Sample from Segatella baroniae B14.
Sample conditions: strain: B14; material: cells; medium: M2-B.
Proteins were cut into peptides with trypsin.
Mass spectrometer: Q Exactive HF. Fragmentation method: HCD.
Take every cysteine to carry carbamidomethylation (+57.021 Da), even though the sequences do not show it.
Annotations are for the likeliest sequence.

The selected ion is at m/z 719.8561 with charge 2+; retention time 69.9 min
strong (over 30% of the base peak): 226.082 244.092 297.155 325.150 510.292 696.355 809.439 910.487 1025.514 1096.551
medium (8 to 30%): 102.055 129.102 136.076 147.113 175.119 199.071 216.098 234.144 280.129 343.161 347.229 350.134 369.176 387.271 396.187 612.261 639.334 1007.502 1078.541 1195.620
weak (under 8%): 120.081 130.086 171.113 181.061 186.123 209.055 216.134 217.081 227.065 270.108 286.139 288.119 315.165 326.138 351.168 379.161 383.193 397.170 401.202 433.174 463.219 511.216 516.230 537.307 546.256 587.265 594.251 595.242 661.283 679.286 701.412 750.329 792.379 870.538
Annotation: 147.11: y1, 234.14: y2, 347.23: y3, 510.29: y4, 639.33: y5, 696.36: y6, 809.44: y7, 910.49: y8, 1025.51: y9, 1096.55: y10, 1195.62: y11, 244.09: b2, 343.16: b3, 129.10: y1-H2O, 130.09: y1-NH3, 216.13: y2-H2O, 1007.50: y9-H2O, 1078.54: y10-H2O, 226.08: b2-H2O, 227.07: b2-NH3, 325.15: b3-H2O, 326.14: b3-NH3, 396.19: b4-H2O, 397.17: b4-NH3, 511.22: b5-H2O, 612.26: b6-H2O, 102.06: a1, 216.10: a2, 315.17: a3, 171.11: int VA, 199.07: int DT-H2O, 217.08: int DT, 270.11: int ADT-H2O, 286.14: int VAD, 288.12: int ADT, 350.13: int GEY, 401.20: int ADTL, 463.22: int LGEY, 136.08: imm Y
Leading candidate: ENVADTLGEYLSK (99%)
Calculated monoisotopic mass: 1437.6987 Da
Share of listed intensity explained: 81%
Backbone bonds with an ion: 11 of 12